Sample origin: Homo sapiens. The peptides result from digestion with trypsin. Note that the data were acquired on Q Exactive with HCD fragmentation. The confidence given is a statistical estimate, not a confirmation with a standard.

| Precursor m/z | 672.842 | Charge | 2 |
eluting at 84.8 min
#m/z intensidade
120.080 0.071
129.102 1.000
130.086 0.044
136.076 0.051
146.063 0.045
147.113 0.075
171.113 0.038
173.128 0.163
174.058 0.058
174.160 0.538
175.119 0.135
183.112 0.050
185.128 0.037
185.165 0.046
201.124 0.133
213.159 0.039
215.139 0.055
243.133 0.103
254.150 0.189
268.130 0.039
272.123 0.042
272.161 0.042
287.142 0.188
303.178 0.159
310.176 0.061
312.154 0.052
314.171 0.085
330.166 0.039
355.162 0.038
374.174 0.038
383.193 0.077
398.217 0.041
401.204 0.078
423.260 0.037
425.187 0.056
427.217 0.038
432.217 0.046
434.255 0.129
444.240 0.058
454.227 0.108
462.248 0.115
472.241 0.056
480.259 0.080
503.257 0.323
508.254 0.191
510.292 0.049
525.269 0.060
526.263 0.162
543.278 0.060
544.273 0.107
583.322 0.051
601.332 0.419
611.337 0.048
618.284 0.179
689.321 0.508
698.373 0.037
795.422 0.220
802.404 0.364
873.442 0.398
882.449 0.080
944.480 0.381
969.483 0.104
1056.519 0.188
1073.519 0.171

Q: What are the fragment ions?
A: 175.119 -> y1+; 303.178 -> y2+; 432.217 -> y3+; 503.257 -> y4+; 618.284 -> y5+; 689.321 -> y6+; 802.404 -> y7+; 873.442 -> y8+; 944.480 -> y9+; 1073.519 -> y10+; 272.161 -> b3+; 401.204 -> b4+; 472.241 -> b5+; 543.278 -> b6+; 254.150 -> b3-H2O+; 383.193 -> b4-H2O+; 454.227 -> b5-H2O+; 525.269 -> b6-H2O+; 272.123 -> internal EAA; 312.154 -> internal SLE-H2O; 314.171 -> internal LEA; 330.166 -> internal SLE

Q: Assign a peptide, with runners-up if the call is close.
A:
1) ASLEAAIADAEQR [99%]

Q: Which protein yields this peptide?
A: Keratin, type II cytoskeletal 8 (KRT8, P05787), residues 329 to 341.

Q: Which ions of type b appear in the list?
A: b3, b4, b5 and b6.

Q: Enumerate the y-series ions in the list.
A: y1, y2, y3, y4, y5, y6, y7, y8, y9 and y10.